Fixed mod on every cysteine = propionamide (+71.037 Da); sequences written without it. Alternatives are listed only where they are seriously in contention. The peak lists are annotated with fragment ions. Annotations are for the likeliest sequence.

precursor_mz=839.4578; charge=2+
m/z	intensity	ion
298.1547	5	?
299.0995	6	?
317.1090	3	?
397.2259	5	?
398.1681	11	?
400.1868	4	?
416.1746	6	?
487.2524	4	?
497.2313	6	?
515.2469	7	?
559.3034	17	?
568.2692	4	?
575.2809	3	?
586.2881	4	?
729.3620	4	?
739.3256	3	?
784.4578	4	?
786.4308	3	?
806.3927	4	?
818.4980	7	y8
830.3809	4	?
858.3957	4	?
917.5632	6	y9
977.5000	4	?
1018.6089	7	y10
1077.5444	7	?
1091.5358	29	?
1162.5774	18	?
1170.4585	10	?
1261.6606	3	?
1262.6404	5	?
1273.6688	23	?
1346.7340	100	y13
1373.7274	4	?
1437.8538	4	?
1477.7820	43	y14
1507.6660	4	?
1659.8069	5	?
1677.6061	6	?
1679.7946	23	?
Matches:
* TVMPCGTVVTTVTAVK (confidence 0.90)
Mods: only the fixed ones; Precursor mass error: +10.1 ppm; Bonds covered: 5 of 15; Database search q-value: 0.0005; Protein match: C2 domain-containing protein 2 (C2CD2, Q9Y426); Protein positions: 409-424; Precursor neutral mass: 1676.901 Da; Order not fixed by the main ion series: T1-V2, P4-G6, V9-K16
Looks chimeric with: NDSVVAGGGAIEMELSK, 2+, precursor 838.92. Ions: b3 317.1090; b4 416.1746; b5 515.2469; y9 977.5000; y11 1091.5358; y12 1162.5774

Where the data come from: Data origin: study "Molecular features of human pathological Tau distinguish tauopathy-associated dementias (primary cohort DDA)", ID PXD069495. Organism(s): Homo sapiens. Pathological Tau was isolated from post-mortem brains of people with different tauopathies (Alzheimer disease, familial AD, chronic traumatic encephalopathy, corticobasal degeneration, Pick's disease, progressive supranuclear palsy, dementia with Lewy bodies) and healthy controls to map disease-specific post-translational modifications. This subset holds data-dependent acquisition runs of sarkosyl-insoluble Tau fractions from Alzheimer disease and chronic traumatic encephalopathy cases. Sample details: material: cerebral cortex; clinical group: chronic traumatic encephalopathy; extract: sarkosyl-insoluble fraction. The protease here was trypsin. Instrument used: timsTOF Pro.